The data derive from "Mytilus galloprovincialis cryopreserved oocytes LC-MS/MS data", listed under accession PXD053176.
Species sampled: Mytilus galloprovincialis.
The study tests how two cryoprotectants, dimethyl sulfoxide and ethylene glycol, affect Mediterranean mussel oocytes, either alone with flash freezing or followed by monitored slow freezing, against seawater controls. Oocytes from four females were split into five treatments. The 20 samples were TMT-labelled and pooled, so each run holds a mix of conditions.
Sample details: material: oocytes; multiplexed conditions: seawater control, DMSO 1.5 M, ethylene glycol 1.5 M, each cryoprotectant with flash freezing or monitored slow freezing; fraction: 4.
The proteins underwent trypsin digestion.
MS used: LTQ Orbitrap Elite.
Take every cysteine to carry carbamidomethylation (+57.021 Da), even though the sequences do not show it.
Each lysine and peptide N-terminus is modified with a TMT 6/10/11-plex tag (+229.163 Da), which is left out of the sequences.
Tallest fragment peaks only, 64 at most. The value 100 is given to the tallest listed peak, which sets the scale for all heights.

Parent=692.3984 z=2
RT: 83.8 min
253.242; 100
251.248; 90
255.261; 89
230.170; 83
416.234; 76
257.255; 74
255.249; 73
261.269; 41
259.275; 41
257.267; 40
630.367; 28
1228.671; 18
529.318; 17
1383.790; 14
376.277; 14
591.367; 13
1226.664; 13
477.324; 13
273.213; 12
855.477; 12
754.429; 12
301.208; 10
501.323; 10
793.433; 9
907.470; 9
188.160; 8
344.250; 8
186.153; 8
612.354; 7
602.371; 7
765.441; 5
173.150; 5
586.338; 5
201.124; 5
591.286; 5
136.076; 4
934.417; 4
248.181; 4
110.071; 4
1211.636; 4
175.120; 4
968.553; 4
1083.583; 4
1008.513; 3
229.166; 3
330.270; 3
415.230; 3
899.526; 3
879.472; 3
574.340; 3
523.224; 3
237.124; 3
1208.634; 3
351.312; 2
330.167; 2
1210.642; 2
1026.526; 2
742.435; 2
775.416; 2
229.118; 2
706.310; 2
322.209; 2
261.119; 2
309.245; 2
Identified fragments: Y immonium (136.076) | intact tag (230.170) | a1 (273.213) | b1 (301.208) | int DIT (330.167) | y1 (376.277) | b2 (416.234) | y2 (477.324) | a3 (501.323) | b3 (529.318) | y3-NH3 (574.340) | y3 (591.367) | a4 (602.371) | b4-H2O (612.354) | b4 (630.367) | y4 (754.429) | b5-H2O (775.416) | b5 (793.433) | y5 (855.477) | a6 (879.472) | b6 (907.470) | y6 (968.553) | b7 (1008.513) | y7 (1083.583) | precursor (1383.790)
Candidate: ADITYNTK
ID confidence: 0.99
Modified residues: only the fixed ones
Elemental formula: C56[13C]8H104N12[15N]2O19
Theoretical neutral mass: 1382.7811 Da
Mass error: +0.8 ppm
Explained intensity: 35%
Cleavages seen: 7 of 7